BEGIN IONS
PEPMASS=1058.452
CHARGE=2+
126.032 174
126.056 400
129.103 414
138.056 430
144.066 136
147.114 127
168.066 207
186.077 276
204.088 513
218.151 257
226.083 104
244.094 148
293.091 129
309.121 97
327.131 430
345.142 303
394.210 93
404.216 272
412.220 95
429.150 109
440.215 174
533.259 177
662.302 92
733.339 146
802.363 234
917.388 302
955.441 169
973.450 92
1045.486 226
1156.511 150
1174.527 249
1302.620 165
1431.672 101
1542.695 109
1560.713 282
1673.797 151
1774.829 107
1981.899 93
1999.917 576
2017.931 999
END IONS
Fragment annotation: 147.114: y1 +K, 218.151: y2 +A, 404.216: y4 +GE, 533.259: y5 +E, 662.302: y6 +E, 733.339: y7 +A, 244.094: b2 +EN, 345.142: b3 +T, 973.450: b8, 129.103: y1-H2O, 802.363: y8-H3PO4, 917.388: y9-H3PO4, 1045.486: y10-H3PO4, 1174.527: y11-H3PO4, 1302.620: y12-H3PO4, 1431.672: y13-H3PO4, 1560.713: y14-H3PO4, 1673.797: y15-H3PO4, 1774.829: y16-H3PO4, 226.083: b2-H2O, 327.131: b3-H2O, 440.215: b4-H2O, 955.441: b8-H2O
Leading candidate: ENTIEEKEKDS[Phospho]AEEGEAK
Match probability: 0.99
Modifications: phosphorylation on S11
Formula: C82H135N22O41P
Monoisotopic mass: 2114.8893 Da
Share of listed intensity explained: 51%
Bonds covered: 9 of 17

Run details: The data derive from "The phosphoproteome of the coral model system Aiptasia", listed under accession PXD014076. Source species: Exaiptasia diaphana. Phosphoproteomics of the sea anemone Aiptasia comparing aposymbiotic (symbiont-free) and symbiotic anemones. Sample details: material: whole anemones; extract: TiO2 phosphopeptide enrichment after high pH fractionation. Digestion was done with trypsin. The peak lists were processed by MaxQuant, which moves fragments of known charge to their 1+ m/z.